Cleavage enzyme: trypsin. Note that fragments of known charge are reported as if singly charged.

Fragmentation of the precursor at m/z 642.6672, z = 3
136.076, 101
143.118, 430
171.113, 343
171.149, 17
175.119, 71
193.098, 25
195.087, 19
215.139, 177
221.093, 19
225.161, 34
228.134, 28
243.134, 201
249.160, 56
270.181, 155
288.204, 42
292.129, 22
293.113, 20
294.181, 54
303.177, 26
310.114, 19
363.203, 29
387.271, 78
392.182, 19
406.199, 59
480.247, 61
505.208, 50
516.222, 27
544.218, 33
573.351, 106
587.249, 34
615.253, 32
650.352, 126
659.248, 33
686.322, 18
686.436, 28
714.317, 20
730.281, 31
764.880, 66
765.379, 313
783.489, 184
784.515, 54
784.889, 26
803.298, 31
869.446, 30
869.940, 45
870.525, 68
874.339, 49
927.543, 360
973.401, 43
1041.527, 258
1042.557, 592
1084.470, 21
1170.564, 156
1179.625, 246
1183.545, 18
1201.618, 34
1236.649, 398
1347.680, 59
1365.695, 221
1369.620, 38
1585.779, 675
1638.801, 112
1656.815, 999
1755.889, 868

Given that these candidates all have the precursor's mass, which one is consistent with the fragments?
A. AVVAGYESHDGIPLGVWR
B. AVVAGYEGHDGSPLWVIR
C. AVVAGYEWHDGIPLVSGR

Candidate B: AVVAGYEGHDGSPLWVIR. In terms of matched b and y ions, the counts are 9 for A, 18 for B and 9 for C.

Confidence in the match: confident, 99%
Peaks accounted for:
immonium Y	136.076
a2	143.118
b2	171.113
y1	175.119
internal GY-CO	193.098
internal GH	195.087
internal GY	221.093
internal VAG	228.134
b3	270.181
y2	288.204
internal AGY	292.129
internal YE	293.113
internal GHD	310.114
y3	387.271
y4	573.351
y5	686.436
y13^2	764.880
y6	783.489
y16-H2O^2	869.446
y16-NH3^2	869.940
y7	870.525
y8	927.543
y10	1179.625
y11	1236.649
y12-H2O	1347.680
y12	1365.695
y14	1585.779
b16	1638.801
y15	1656.815
y16	1755.889